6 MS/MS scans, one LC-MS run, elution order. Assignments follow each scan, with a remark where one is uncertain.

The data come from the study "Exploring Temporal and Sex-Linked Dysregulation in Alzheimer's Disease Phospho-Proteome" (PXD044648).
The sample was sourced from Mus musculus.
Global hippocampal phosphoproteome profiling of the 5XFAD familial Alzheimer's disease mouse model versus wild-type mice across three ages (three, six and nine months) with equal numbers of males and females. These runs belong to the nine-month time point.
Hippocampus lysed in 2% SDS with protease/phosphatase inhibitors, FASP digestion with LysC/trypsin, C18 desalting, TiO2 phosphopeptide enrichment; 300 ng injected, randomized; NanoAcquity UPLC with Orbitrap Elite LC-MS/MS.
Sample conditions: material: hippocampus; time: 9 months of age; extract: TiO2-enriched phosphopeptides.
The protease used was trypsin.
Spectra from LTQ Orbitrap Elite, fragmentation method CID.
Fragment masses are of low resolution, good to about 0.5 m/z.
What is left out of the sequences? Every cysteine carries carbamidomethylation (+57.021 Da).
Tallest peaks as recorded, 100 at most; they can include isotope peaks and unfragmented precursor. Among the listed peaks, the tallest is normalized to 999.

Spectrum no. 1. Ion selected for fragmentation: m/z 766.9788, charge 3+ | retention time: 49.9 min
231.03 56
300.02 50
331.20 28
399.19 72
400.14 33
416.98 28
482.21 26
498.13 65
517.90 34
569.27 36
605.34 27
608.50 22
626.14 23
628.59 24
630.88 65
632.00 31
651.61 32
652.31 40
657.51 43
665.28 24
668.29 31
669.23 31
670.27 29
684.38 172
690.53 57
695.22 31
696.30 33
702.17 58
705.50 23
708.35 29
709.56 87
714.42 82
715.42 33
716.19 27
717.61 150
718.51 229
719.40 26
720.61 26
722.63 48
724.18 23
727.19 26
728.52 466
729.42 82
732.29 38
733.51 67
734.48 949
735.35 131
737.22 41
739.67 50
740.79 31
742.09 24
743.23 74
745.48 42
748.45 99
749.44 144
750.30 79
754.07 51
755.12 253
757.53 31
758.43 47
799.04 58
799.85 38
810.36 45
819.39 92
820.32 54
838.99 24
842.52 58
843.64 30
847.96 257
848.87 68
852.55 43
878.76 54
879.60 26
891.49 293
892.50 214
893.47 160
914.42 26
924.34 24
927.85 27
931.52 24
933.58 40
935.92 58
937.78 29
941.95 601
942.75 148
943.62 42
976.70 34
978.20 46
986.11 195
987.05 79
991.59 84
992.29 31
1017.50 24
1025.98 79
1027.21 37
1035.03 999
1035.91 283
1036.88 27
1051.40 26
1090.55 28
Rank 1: TESVTSGPLS[Phospho]PEGS[Phospho]PSKS[Phospho]PSK
Conf.: moderate
Alternative assignments: TESVTSGPLS[Phospho]PEGS[Phospho]PSKSPS[Phospho]K, very weak
Positional isomers that this scan does not fully resolve.
Peak annotations for the first candidate: y19(2+) (1035.03), precursor-98(3+) (734.48), y17(2+) (941.95), y16(2+) (891.49), y15(2+) (847.96), y19-98(2+) (986.11), y14(2+) (819.39), y18(2+) (991.59), y12(2+) (714.42), y4 (498.13), b18-98(2+) (935.92), b2 (231.03), b17-98(2+) (852.55), y3 (331.20), b6 (605.34)

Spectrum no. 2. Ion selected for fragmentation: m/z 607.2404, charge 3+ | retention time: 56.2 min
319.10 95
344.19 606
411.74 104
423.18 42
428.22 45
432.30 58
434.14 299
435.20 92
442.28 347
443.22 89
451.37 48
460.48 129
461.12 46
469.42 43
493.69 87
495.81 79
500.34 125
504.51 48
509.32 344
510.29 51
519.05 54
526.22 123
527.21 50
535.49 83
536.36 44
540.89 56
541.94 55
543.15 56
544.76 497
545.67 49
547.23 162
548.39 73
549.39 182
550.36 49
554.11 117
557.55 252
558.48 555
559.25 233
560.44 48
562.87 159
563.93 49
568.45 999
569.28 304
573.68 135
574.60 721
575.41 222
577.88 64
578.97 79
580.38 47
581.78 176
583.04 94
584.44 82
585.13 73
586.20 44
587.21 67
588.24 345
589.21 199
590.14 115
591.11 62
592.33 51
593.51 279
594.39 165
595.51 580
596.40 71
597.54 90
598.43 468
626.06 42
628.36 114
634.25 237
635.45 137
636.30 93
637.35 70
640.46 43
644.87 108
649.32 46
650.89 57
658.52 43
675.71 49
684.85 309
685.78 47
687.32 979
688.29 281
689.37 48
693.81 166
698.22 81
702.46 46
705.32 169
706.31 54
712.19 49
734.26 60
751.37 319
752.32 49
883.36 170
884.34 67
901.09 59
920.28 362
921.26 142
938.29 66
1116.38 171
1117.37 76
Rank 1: S[Phospho]RTASLT[Phospho]S[Phospho]AASIDGSR
Conf.: weak
Alternative assignments: SRT[Phospho]ASLT[Phospho]S[Phospho]AASIDGSR, very weak; SRTAS[Phospho]LT[Phospho]S[Phospho]AASIDGSR, very weak; S[Phospho]RTAS[Phospho]LTS[Phospho]AASIDGSR, very weak
Positional isomers that this scan does not fully resolve.
Peak annotations for the first candidate: precursor-98(3+) (574.60), b9(2+) (558.48), b10-98(2+) (544.76), b6-98 (598.43), b11-98(2+) (588.24), b9-98(2+) (509.32), b13(2+) (751.37), b12-18(2+) (684.85), y4 (434.14), y6 (634.25), y7 (705.32), b12(2+) (693.81), y5 (547.23), y10(2+) (562.87), b11-18(2+) (628.36), b12-98(2+) (644.87), y3 (319.10), b5 (583.04), y4+i (435.20), y13(2+) (698.22), y5+i (548.39), y7+i (706.31), y13-98(2+) (649.32), b13-98(2+) (702.46), y9-98(2+) (423.18)

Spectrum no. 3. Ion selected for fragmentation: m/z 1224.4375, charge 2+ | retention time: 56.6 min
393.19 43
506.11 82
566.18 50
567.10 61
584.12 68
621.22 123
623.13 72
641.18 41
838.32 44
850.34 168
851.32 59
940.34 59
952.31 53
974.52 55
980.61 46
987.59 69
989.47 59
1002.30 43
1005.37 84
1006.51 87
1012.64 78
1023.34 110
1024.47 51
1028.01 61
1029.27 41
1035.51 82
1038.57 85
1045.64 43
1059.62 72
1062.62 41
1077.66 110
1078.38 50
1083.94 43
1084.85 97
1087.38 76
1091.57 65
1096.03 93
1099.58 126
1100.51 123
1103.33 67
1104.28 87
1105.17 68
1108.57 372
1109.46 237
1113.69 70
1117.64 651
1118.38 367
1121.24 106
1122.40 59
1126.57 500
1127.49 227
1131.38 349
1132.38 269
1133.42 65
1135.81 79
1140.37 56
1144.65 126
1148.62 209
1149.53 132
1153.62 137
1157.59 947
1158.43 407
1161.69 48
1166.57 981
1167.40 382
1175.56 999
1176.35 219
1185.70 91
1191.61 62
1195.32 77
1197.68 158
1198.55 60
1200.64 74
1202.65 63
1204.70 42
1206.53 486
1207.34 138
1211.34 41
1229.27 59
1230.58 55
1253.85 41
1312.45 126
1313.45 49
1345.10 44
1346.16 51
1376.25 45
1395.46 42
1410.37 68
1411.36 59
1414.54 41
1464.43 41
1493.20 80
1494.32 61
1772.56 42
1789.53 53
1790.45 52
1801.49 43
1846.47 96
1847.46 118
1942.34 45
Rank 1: EENQTGPT[Phospho]TT[Phospho]PS[Phospho]DTQDLDMK
Conf.: weak
Alternative assignments: EENQT[Phospho]GPTTT[Phospho]PS[Phospho]DTQDLDMK, very weak; EENQTGPTT[Phospho]T[Phospho]PS[Phospho]DTQDLDMK, very weak; EENQTGPT[Phospho]TT[Phospho]PSDT[Phospho]QDLDMK, very weak
Positional isomers that this scan does not fully resolve.
Peak annotations for the first candidate: precursor-98(2+) (1175.56), y10-98 (1131.38), y7 (850.34), y11-98 (1312.45), y5 (621.22), y15+i (1847.46), b10-98 (1121.24), y15 (1846.47), y17(2+) or b9 (1038.57), y4 (506.11), y11 (1410.37), b5-18 (584.12), b10-98+i (1122.40), b9-98 (940.34), y7+i (851.32), y17-98(2+) (989.47), y11+i (1411.36), y16(2+) (974.52), y14 (1789.53), y14+i (1790.45), y10-98(2+) (566.18), y11-98+i (1313.45), y3 (393.19), y14-17 (1772.56), y10-18 (1211.34), b6-18 (641.18)

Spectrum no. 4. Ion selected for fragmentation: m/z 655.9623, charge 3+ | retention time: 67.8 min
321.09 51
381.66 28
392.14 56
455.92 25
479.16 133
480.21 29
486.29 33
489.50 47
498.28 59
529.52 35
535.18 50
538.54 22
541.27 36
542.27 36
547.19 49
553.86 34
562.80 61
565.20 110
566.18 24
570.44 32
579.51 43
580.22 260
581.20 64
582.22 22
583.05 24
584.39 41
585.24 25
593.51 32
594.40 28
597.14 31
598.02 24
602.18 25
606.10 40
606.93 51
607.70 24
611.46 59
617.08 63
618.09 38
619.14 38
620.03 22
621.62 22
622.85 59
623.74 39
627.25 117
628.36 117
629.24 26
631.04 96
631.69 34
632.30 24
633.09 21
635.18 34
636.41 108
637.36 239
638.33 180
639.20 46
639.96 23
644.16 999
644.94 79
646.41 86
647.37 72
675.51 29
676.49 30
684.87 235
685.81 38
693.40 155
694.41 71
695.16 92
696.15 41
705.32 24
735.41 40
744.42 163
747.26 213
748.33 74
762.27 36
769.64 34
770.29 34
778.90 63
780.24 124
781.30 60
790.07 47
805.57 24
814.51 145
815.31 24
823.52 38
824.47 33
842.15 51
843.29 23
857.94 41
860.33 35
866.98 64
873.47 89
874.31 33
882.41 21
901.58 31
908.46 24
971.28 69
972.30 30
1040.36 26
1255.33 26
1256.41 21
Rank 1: TTS[Phospho]PDLFESQSLTSASSK
Conf.: strong
Alternative assignments: T[Phospho]TSPDLFESQSLTSASSK, very weak; TT[Phospho]SPDLFESQSLTSASSK, very weak
Positional isomers that this scan does not fully resolve.
Theoretical neutral mass: 1964.8616 Da | Share of listed intensity explained: 35% | Order taken from the database: T1-L6, F7-E8, S16-K18
Peak annotations for the first candidate: y6 (580.22), b11(2+) (637.36), b12-18(2+) (684.87), b13(2+) (744.42), y7 (693.40), b15-18(2+) (814.51), y5 (479.16), y8 (780.24), y12-18(2+) (627.25), y12(2+) (636.41), b6 (695.16), y16-18(2+) or b8-98 (873.47), y7+i (694.41), b8 (971.28), y6+i (581.20), y8+i (781.30), y4 (392.14), y3 (321.09), b6+i (696.15), b8+i (972.30), y5+i (480.21), y9 (908.46)

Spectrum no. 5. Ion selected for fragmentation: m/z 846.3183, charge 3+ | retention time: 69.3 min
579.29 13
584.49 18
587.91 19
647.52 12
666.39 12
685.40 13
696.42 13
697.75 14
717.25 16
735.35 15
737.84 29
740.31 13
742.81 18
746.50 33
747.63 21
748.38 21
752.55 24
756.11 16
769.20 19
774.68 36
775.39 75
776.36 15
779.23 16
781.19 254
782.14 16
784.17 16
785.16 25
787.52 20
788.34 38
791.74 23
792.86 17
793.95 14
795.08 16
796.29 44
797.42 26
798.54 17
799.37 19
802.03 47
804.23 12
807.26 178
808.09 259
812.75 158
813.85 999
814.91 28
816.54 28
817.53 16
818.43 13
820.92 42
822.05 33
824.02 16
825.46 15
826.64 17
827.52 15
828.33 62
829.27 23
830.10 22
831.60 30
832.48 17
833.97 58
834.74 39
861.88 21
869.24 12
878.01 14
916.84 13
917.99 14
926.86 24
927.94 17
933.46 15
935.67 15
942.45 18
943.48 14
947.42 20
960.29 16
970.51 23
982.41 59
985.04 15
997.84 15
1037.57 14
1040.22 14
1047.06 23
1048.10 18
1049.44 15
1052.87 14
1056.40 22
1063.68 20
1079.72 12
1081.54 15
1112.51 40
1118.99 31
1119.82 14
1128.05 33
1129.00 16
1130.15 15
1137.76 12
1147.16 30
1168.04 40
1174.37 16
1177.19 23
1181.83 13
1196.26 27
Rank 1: IAELEEERS[Phospho]QGS[Phospho]TS[Phospho]NSDWMK
Conf.: weak
Alternative assignments: IAELEEERS[Phospho]QGS[Phospho]TSNS[Phospho]DWMK, very weak; IAELEEERS[Phospho]QGS[Phospho]T[Phospho]SNSDWMK, very weak; IAELEEERS[Phospho]QGST[Phospho]S[Phospho]NSDWMK, very weak
Positional isomers that this scan does not fully resolve.
Peak annotations for the first candidate: precursor-98(3+) (813.85), y17(2+) (1112.51), y18-98(2+) (1128.05), b19-98(2+) (1147.16), y14(2+) (926.86), b8 (970.51), y7 (947.42)

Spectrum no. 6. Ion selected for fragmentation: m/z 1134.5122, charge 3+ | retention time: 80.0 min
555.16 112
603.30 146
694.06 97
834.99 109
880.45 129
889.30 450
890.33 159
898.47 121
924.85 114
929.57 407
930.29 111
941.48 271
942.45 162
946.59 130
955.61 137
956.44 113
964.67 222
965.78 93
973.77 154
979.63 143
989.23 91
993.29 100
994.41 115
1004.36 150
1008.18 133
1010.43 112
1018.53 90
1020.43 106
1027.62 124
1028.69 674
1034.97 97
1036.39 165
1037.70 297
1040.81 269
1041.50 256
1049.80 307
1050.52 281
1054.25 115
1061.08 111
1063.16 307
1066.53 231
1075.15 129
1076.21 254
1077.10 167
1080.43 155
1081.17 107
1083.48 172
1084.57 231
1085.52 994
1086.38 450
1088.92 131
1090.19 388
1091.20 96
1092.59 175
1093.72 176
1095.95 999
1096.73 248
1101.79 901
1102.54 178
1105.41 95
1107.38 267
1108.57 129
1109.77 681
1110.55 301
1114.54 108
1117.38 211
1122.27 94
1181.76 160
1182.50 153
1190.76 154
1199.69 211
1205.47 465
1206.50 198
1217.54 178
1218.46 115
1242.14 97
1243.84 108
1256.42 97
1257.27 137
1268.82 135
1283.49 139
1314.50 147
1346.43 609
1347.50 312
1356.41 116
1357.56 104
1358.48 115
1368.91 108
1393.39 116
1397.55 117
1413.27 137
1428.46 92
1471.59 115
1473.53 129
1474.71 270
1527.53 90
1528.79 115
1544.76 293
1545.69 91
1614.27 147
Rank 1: RDTSSNDIN[Deamidated]GGVEPTPSTVST[Phospho]PSPS[Phospho]ADLLGLR
Conf.: moderate
Alternative assignments: RDTSSN[Deamidated]DINGGVEPTPSTVST[Phospho]PSPS[Phospho]ADLLGLR, very weak
Peak annotations for the first candidate: precursor-98(3+) (1101.79), y19(2+) (1028.69), b13 (1346.43), y11 (1205.47), b8 (889.30), y17(2+) (929.57), b13+i (1347.50), b21-98(2+) (1049.80), y14-98 (1474.71), y23(2+) (1199.69), y11+i (1206.50), b12 (1217.54), b8+i (890.33), b9 (1004.36), b31(2+) or y31-18(2+) (1614.27), y24(2+) (1257.27), y13 (1473.53), b26(2+) (1358.48), b12+i (1218.46), y28(2+) (1471.59), y10-98 (1010.43), b15-17 (1527.53)